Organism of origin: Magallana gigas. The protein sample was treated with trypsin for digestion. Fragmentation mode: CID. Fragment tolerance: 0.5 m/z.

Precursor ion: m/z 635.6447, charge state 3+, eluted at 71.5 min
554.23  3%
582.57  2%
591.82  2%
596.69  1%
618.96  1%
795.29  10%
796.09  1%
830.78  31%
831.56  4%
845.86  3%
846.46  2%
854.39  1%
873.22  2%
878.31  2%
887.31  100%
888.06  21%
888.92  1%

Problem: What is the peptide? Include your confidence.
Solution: TPVENKEDFMHFLAIN
Posterior probability: 0.99

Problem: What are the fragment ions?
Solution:
591.82 → b15+++
795.29 → b13++ or y13-H2O++
830.78 → b14++
887.31 → b15++

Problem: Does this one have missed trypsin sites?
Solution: 1, located after K6.

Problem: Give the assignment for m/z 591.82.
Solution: The peak at m/z 591.82 comes from b15+++, that is, the first 15 residues (TPVENKEDFMHFLAI), charge 3+.

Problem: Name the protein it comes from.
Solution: 2-hydroxyacyl-CoA lyase 2 (A0A8W8MXH2), residues 444 to 459 (other genes whose proteins hold it: 1).

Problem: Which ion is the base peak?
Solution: Identity of m/z 887.31: b15++ - the first 15 residues (TPVENKEDFMHFLAI), charge 2+.